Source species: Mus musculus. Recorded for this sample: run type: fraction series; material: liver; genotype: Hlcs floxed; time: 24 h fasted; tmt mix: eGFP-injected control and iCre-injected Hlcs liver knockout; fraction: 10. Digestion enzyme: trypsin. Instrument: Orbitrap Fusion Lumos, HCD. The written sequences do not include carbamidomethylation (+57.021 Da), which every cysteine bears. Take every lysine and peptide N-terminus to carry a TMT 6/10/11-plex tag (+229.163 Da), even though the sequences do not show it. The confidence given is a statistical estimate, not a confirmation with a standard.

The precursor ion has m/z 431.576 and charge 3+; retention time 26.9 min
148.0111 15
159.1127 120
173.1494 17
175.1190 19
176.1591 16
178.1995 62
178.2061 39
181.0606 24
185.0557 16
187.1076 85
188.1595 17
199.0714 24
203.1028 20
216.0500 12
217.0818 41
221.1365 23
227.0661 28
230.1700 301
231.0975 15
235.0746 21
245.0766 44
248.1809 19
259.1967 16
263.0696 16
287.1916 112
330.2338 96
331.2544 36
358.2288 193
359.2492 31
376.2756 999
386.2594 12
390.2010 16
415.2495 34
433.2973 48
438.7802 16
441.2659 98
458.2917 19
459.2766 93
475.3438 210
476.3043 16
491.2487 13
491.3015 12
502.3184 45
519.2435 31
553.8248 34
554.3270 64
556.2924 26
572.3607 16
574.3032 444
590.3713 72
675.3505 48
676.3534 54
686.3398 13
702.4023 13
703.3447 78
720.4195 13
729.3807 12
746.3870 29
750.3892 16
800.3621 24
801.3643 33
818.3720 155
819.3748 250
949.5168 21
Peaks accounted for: 376.2756 -> y1, 574.3032 -> b4, 230.1700 -> intact tag, 475.3438 -> y2, 358.2288 -> b2, 818.3720 -> b6, 287.1916 -> b1, 441.2659 -> b3-H2O, 330.2338 -> a2, 459.2766 -> b3, 703.3447 -> b5, 590.3713 -> y3, 675.3505 -> a5, 245.0766 -> internal-DE, 217.0818 -> internal-TD, 359.2492 -> y1-NH3, 227.0661 -> internal-DE-H2O, 556.2924 -> b4-H2O, 199.0714 -> internal-TD-H2O, 800.3621 -> b6-H2O, 572.3607 -> y3-H2O, 259.1967 -> a1
Peptide call: GATDEDVK (confidence 0.99)
Modified residues: only the fixed ones | Matched intensity: 69% | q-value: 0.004 | Taxon: Mus musculus | Precursor neutral mass: 1291.706 Da